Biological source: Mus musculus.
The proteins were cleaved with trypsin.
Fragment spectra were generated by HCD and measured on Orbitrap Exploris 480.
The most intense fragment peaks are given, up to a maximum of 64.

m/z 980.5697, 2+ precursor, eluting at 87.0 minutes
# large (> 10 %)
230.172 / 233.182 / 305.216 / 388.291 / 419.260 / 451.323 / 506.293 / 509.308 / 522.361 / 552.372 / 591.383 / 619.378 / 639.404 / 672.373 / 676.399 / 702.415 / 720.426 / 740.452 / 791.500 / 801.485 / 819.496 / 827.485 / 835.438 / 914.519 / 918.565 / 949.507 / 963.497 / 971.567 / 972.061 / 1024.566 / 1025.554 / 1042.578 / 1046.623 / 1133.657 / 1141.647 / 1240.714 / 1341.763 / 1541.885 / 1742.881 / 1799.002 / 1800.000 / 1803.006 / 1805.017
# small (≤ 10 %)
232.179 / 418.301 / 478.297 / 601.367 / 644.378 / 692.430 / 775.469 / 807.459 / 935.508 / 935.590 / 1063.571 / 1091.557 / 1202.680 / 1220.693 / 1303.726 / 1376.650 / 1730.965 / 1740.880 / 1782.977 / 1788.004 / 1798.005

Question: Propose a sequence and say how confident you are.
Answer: (tmtpro)-NSLTVVQSSTSTK(tmtpro)
ID confidence: very high, 99%
Alternative assignments: nothing close

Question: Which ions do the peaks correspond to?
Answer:
ion	m/z
cleaved tag	305.22
b1	419.26
y1	451.32
a2	478.30
b2	506.29
y2	552.37
a3	591.38
b3-H2O	601.37
b3	619.38
y3	639.40
a4	692.43
b4-H2O	702.42
b4	720.43
y4	740.45
a5	791.50
b5-H2O	801.49
b5	819.50
y5	827.49
y6	914.52
b6	918.57
parent-H2O++	971.57
parent-NH3++	972.06
y7-H2O	1024.57
y7-NH3	1025.55
y7	1042.58
b7	1046.62
b8	1133.66
y8	1141.65
b9-H2O	1202.68
b9	1220.69
y9	1240.71
b10-H2O	1303.73
y10	1341.76
y12	1541.89
Probable second peptide in the scan: (tmtpro)-GFYYQQM(ox)SDAK(tmtpro), 2+, precursor 981.51. Ions: b2 509.31, y2 522.36, b3 672.37, b4 835.44, b5 963.50, b6 1091.56